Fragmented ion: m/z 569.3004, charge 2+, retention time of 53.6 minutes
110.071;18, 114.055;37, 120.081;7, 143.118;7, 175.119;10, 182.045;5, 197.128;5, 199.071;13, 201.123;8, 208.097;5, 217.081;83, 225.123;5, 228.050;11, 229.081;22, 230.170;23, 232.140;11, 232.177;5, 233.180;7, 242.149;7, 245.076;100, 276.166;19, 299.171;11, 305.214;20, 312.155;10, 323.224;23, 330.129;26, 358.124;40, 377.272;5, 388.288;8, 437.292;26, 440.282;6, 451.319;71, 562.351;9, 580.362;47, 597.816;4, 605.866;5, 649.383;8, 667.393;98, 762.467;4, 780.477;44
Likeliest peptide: (ac)-ADELSEK(tmtpro) (0.99)
Calculated mass: 1136.5886 Da
Explained intensity: 72%
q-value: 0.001
Neutral mass: 1136.586 Da
Annotation: b1 at 114.06, internal SE-H2O at 199.07, internal LS at 201.12, internal SE at 217.08, b2 at 229.08, internal DE at 245.08, intact tag at 305.21, a3 at 330.13, b3 at 358.12, y1 at 451.32, y2-H2O at 562.35, y2 at 580.36, y3-H2O at 649.38, y3 at 667.39, y4-H2O at 762.47, y4 at 780.48

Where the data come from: Sampled organism(s): Homo sapiens. Digestion protease: trypsin. Tandem mass spectra were obtained on Orbitrap Exploris 480 by means of HCD fragmentation.